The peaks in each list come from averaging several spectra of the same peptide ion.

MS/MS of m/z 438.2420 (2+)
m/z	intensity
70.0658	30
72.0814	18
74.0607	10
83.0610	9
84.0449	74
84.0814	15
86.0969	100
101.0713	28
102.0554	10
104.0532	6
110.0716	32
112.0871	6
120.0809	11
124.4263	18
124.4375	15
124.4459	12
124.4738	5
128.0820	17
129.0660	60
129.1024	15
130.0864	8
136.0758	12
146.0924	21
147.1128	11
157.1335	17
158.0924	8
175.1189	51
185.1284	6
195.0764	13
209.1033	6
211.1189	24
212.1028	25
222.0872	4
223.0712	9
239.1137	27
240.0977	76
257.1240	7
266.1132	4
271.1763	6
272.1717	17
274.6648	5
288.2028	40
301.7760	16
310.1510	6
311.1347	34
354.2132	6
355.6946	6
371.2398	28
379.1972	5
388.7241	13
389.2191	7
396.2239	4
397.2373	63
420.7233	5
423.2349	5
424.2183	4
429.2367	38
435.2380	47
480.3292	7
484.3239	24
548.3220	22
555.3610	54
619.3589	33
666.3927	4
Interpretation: QQALM[Oxidation]LR - confident, 99%
Formula: C36H66N12O11S; Explained intensity: 57%; Bond coverage: 5 of 6; Protein: Phage shock protein A (pspA, P0AFM6); Organism: Escherichia coli; Stretches of unproven order: none
Peak labels:
m/z 84.0449: imm(Q-17)
m/z 86.0969: imm(L/I)
m/z 101.0713: a_1
m/z 104.0532: imm(M)
m/z 112.0871: imm(R-17)
m/z 157.1335: internal AL-28
m/z 158.0924: y_1-17
m/z 175.1189: y_1
m/z 185.1284: internal AL
m/z 239.1137: b_2-18
m/z 240.0977: b_2-17
m/z 257.1240: b_2
m/z 271.1763: y_2-17
m/z 274.6648: y_4^2
m/z 288.2028: y_2
m/z 310.1510: b_3-18
m/z 311.1347: b_3-17
m/z 371.2398: y_3-64
m/z 423.2349: b_4-18
m/z 424.2183: b_4-17
m/z 429.2367: precursor-18^2
m/z 435.2380: y_3
m/z 484.3239: y_4-64
m/z 548.3220: y_4
m/z 555.3610: y_5-64
m/z 619.3589: y_5

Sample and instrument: Taxonomy: Escherichia coli. Ion dissociation was performed by HCD.